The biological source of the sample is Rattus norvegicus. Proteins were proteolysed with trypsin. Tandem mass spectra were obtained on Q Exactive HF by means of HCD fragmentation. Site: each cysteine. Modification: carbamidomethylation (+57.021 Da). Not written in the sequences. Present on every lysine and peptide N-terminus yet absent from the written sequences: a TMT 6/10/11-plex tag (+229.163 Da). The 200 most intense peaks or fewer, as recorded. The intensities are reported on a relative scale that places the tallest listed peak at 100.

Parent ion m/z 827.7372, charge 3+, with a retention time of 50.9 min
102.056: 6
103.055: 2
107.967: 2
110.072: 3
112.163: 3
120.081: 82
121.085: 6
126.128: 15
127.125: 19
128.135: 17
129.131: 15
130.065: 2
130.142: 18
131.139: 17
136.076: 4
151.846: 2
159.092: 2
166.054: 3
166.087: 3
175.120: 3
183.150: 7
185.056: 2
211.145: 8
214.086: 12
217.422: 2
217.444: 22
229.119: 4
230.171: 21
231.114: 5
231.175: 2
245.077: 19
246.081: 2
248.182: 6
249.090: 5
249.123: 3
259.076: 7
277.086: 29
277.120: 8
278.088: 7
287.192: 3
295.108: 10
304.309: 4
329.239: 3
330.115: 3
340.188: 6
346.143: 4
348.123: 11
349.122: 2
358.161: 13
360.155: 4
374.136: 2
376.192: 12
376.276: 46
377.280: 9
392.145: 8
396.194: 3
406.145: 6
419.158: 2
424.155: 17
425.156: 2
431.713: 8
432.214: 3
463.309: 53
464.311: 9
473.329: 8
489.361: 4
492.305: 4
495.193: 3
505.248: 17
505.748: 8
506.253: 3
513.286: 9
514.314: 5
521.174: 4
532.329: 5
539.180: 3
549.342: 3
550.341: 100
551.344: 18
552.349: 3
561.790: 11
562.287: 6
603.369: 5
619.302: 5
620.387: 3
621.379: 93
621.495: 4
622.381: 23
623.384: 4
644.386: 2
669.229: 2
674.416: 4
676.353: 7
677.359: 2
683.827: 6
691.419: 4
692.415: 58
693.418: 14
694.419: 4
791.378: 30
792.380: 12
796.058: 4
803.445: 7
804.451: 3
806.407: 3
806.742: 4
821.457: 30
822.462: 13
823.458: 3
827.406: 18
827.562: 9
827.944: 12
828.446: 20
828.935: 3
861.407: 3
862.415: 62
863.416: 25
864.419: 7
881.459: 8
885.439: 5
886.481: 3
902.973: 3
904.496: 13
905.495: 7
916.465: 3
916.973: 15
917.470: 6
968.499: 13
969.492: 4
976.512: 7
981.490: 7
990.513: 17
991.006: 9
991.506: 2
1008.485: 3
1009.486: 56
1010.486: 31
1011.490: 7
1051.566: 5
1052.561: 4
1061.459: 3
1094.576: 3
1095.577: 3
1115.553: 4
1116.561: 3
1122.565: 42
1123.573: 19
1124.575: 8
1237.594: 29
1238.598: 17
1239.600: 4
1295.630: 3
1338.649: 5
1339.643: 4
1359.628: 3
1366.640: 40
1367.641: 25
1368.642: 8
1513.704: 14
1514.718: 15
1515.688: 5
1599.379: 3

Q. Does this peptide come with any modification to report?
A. Yes, the peptide is modified: oxidation on M12.

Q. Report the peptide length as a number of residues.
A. Length: 18 residues.

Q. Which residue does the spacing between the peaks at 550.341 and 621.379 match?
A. Subtraction gives 71.038, which matches the residue mass of alanine (A) (71.037).

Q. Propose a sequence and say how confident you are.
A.
* GPEYDAFLDEFM[Oxidation]EAASSK (confidence 0.99)

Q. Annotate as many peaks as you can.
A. imm(E) at 102.06, imm(F) at 120.08, imm(F) isotope at 121.09, reporter ion at 126.13, reporter ion at 127.13, reporter ion at 128.14, reporter ion at 129.13, reporter ion at 130.14, reporter ion at 131.14, imm(Y) at 136.08, int(LD) at 229.12, intact tag at 230.17, intact tag isotope at 231.18, int(DE) at 245.08, int(DE) isotope at 246.08, int(M[Oxidation]E-28) at 249.09, int(EF-28) at 249.12, int(M[Oxidation]E-18) at 259.08, int(M[Oxidation]E) at 277.09, int(EF) at 277.12, int(M[Oxidation]E) isotope at 278.09, b1 at 287.19, int(M[Oxidation]EA-18) at 330.12, int(M[Oxidation]EA) at 348.12, int(LDE) at 358.16, int(DEF-18) at 374.14, y1 at 376.28, y1 isotope at 377.28, int(DEF) at 392.15, int(EFM[Oxidation]-18) at 406.15, int(M[Oxidation]EAA) at 419.16, int(EFM[Oxidation]) at 424.16, int(EFM[Oxidation]) isotope at 425.16, y2 at 463.31, y2 isotope at 464.31, int(FM[Oxidation]EA) at 495.19, b3 at 513.29, y3-18 at 532.33, int(DEFM[Oxidation]) at 539.18, y3 at 550.34, y3 isotope at 551.34, y3 2nd isotope at 552.35, y4-18 at 603.37, y4 at 621.38, y4 isotope at 622.38, y4 2nd isotope at 623.38, b4 at 676.35, b4 isotope at 677.36, y5 at 692.42, y5 isotope at 693.42, y5 2nd isotope at 694.42, b5 at 791.38, b5 isotope at 792.38, y6-18 at 803.45, y6-18 isotope at 804.45, parent-64^3 at 806.41, parent-64^3 isotope at 806.74, y6 at 821.46, y6 isotope at 822.46, y6 2nd isotope at 823.46, b6 at 862.42, b6 isotope at 863.42, b6 2nd isotope at 864.42, y7-64 at 904.50, y7-64 isotope at 905.50, y7 at 968.50, a7 at 981.49, b7 at 1009.49, b7 isotope at 1010.49, b7 2nd isotope at 1011.49, y8-64 at 1051.57, y8-64 isotope at 1052.56, a8 at 1094.58, a8 isotope at 1095.58, y8 at 1115.55, y8 isotope at 1116.56, b8 at 1122.57, b8 isotope at 1123.57, b8 2nd isotope at 1124.58, b9 at 1237.59, b9 isotope at 1238.60, b9 2nd isotope at 1239.60, y10-64 at 1295.63, a10 at 1338.65, a10 isotope at 1339.64, y10 at 1359.63, b10 at 1366.64, b10 isotope at 1367.64, b10 2nd isotope at 1368.64, b11 at 1513.70, b11 isotope at 1514.72

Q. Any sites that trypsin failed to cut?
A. Count: 0.

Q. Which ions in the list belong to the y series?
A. y1, y2, y3, y4, y5, y6, y7, y8 and y10.

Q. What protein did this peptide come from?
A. NADP-dependent malic enzyme (Me1, P13697), residues 218 to 235.